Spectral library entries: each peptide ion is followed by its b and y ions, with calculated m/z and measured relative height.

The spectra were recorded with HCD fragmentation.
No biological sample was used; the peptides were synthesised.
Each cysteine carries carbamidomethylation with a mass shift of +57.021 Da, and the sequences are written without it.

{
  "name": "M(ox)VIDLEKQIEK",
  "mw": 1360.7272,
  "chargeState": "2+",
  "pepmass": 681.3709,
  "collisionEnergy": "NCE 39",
  "Mz": [247.111, 1002.547, 360.195, 147.113, 645.393, 517.298, 1115.631, 276.155, 887.520, 774.436, 389.239, 475.222, 444.263, 558.319, 973.502, 501.777, 717.349, 588.306, 1214.699],
  "ab": [100, 66, 53, 51, 49, 48, 43, 39, 33, 30, 29, 26, 8, 7, 7, 7, 6, 6, 5],
  "ion": ["b2", "y8", "b3", "y1", "y5", "y4", "y9", "y2", "y7", "y6", "y3", "b4", "y7²⁺", "y9²⁺", "b8", "y8²⁺", "b6", "b5", "y10"]
}

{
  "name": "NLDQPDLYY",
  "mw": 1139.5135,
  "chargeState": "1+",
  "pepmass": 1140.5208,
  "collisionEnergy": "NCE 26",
  "Mz": [670.308, 796.384, 471.220, 959.447, 228.134, 683.299, 798.367, 343.161, 458.229, 345.145, 568.273, 913.394, 1026.478, 573.255, 182.081],
  "ab": [100, 25, 24, 23, 15, 8, 7, 7, 3, 3, 3, 2, 1, 1, 1],
  "ion": ["y5", "b7", "b4", "b8", "b2", "b6", "y6", "b3", "y3", "y2", "b5", "y7", "y8", "y4", "y1"]
}

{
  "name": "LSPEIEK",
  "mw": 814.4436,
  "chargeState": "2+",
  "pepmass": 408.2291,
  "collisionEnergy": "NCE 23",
  "Mz": [615.335, 308.171, 201.123, 702.367, 351.687, 389.239, 518.282, 147.113, 276.155, 427.219],
  "ab": [100, 93, 53, 18, 5, 3, 3, 2, 1, 1],
  "ion": ["y5", "y5²⁺", "b2", "y6", "y6²⁺", "y3", "y4", "y1", "y2", "b4"]
}

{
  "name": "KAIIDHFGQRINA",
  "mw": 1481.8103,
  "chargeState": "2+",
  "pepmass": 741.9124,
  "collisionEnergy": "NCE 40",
  "Mz": [942.490, 805.432, 658.363, 313.223, 1057.517, 200.139, 1170.601, 471.749, 601.342, 473.283, 541.334, 426.307, 1283.686, 204.098, 1354.723, 825.462, 678.393, 413.235, 529.262, 583.825],
  "ab": [100, 65, 52, 41, 37, 28, 26, 9, 8, 8, 7, 7, 6, 4, 4, 3, 3, 3, 3, 3],
  "ion": ["y8", "y7", "y6", "b3", "y9", "b2", "y10", "y8²⁺", "y5", "y4", "b5", "b4", "y11", "y2", "y12", "b7", "b6", "b7²⁺", "y9²⁺", "b10²⁺"]
}

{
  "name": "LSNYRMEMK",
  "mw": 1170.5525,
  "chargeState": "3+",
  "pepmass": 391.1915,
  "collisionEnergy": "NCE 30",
  "Mz": [529.742, 147.113, 278.153, 486.225, 857.401, 201.123, 429.204, 538.236, 315.166, 971.444],
  "ab": [100, 48, 39, 16, 13, 6, 5, 3, 1, 1],
  "ion": ["y8²⁺", "y1", "y2", "y7²⁺", "y6", "b2", "y6²⁺", "y4", "b3", "y7"]
}